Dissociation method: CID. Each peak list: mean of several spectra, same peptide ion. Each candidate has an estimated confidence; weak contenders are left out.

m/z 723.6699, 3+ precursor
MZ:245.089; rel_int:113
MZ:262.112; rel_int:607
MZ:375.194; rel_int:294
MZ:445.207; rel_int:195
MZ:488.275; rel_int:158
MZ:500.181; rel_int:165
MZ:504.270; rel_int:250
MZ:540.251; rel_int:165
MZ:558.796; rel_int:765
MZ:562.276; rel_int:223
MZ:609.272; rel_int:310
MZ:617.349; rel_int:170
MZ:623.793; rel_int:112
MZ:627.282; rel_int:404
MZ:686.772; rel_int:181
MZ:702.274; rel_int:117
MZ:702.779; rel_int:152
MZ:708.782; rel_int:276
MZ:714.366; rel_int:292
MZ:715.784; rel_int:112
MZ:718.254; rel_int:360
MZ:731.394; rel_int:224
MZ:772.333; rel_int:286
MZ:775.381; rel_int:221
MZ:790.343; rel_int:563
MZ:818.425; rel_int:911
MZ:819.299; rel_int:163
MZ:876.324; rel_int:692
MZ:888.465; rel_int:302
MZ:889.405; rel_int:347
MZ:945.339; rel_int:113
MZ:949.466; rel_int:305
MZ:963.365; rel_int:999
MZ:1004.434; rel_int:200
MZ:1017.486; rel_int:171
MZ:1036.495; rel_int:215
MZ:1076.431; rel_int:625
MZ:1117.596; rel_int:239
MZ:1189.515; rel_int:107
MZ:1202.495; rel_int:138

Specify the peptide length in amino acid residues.
The peptide is 20 residues long.

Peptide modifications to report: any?
No reportable modification.

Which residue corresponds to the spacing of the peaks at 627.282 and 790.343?
For a gap of 163.061, the match is tyrosine (Y), with residue mass 163.063.

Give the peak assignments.
504.27 = y5; 617.35 = y6 +L; 731.39 = y7 +N; 818.43 = y8 +S; 949.47 = y9 +M; 1036.50 = y10 +S; 540.25 = b5; 627.28 = b6 +S; 790.34 = b7 +Y; 889.41 = b8 +V; 445.21 = b8++; 1004.43 = b9 +D; 714.37 = y7-NH3; 609.27 = b6-H2O; 772.33 = b7-H2O; 1202.50 = b11-H2O

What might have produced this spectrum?
  HMVTASYVDESMSNLSQAAK 99%

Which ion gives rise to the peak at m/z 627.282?
Ion b6 is the peak at m/z 627.282: the first 6 residues (HMVTAS), charge 1+.

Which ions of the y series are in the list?
y5, y6, y7, y8, y9 and y10.

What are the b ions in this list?
b5, b6, b7, b8 and b9.